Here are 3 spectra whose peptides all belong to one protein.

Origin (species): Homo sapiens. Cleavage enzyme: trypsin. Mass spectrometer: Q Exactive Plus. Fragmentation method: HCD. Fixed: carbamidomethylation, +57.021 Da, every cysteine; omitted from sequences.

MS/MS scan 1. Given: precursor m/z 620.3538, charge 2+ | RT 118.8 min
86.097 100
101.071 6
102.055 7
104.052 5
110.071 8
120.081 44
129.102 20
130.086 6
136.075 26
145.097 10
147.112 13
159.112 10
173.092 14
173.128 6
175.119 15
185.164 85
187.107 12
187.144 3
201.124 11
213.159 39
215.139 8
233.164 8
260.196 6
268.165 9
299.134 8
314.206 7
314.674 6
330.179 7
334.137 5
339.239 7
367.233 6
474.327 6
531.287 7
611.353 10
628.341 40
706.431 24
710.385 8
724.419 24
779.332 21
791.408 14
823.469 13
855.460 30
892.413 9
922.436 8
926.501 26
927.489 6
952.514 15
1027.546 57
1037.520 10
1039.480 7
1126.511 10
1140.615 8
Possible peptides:
#1 VLTAMSYTILK: 99%
Ions assigned: 86.10 is immonium L/I | 104.05 is immonium M | 129.10 is y1-H2O | 130.09 is y1-NH3 | 136.08 is immonium Y | 145.10 is internal-TA-CO | 147.11 is y1 | 173.09 is internal-TA | 185.16 is a2 | 187.14 is internal-LT-CO | 213.16 is b2 | 215.14 is internal-LT | 260.20 is y2 | 314.21 is b3 | 367.23 is b4-H2O | 474.33 is y4 | 611.35 is precursor-H2O^2 | 724.42 is y6 | 855.46 is y7 | 926.50 is y8 | 1027.55 is y9

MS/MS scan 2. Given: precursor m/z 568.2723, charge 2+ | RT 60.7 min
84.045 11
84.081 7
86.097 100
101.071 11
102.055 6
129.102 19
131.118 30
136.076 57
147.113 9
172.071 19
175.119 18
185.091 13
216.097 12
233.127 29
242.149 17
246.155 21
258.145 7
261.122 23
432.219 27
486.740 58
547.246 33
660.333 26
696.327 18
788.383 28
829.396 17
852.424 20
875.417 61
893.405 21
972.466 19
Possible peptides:
#1 YPSQLDGEAR: 99%
Ions assigned: 84.05 is immonium E-H2O | 86.10 is immonium L/I | 101.07 is immonium Q | 102.06 is immonium E | 136.08 is immonium Y | 175.12 is y1 | 185.09 is internal-PS | 216.10 is internal-SQ | 233.13 is a2 | 242.15 is internal-QL | 246.16 is y2 | 261.12 is b2 | 432.22 is y4 | 486.74 is y9^2 | 547.25 is y5 | 660.33 is y6 | 788.38 is y7 | 875.42 is y8 | 972.47 is y9

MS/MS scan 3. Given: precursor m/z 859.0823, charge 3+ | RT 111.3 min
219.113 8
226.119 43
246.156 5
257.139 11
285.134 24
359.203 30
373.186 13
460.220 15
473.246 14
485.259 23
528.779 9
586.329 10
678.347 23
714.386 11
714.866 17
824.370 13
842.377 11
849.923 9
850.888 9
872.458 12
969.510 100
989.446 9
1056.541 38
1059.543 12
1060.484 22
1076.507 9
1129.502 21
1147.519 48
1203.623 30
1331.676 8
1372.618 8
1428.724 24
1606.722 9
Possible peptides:
#1 HFPTANSSFASPQFSPGTQLNPSR: 99%
Ions assigned: 219.11 is internal-FA | 226.12 is internal-PQ | 257.14 is a2 | 285.13 is b2 | 359.20 is y3 | 373.19 is internal-PQF | 460.22 is internal-SPQF | 473.25 is y4 | 485.26 is y9^2 | 528.78 is y10^2 | 586.33 is y5 | 714.39 is y6 | 714.87 is y13^2 | 824.37 is b8-H2O | 842.38 is b8 | 872.46 is y8 | 969.51 is y9 | 989.45 is b9 | 1056.54 is y10 | 1060.48 is b10 | 1129.50 is b11-H2O | 1147.52 is b11 | 1331.68 is y12 | 1372.62 is b13 | 1428.72 is y13 | 1606.72 is b15

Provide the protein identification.
USP6 N-terminal-like protein (USP6NL, Q92738).

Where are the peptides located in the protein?
VLTAMSYTILK (295-305), YPSQLDGEAR (615-624), HFPTANSSFASPQFSPGTQLNPSR (645-668).

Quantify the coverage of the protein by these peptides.
Of 828 residues, they cover 45 (5%).